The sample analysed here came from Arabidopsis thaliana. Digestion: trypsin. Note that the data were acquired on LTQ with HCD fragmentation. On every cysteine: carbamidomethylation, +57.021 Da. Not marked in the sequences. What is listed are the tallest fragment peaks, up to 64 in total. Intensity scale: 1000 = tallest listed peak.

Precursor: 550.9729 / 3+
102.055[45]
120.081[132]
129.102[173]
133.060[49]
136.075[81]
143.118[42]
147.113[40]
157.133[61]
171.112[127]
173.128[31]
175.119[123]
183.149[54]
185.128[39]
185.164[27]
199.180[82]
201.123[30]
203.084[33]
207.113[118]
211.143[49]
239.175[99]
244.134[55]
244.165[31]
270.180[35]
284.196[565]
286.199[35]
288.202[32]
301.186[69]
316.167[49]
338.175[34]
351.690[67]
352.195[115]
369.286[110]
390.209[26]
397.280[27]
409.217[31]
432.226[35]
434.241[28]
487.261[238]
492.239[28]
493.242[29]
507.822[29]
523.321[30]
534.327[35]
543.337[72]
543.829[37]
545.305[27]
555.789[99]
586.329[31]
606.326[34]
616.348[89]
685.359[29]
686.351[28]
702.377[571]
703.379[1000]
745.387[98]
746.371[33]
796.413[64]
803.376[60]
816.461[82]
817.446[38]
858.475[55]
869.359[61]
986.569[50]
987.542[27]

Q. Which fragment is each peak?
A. 175.119 [y1], 390.209 [y3], 487.261 [y4], 244.134 [y4^2], 586.329 [y5], 803.376 [y7], 555.789 [y10^2], 171.112 [b2], 270.180 [b3], 523.321 [b6-H2O], 143.118 [a2]

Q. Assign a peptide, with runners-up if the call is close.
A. IGVIGTPPLGCVPSQR
Confidence: 99%
Probably co-isolated: VKPSSPAELEALMGPK, 3+, precursor 551.97. Ions: 147.113 [y1], 244.165 [y2], 301.186 [y3], 432.226 [y4], 616.348 [y6], 745.387 [y7], 796.413 [b8], 858.475 [y8]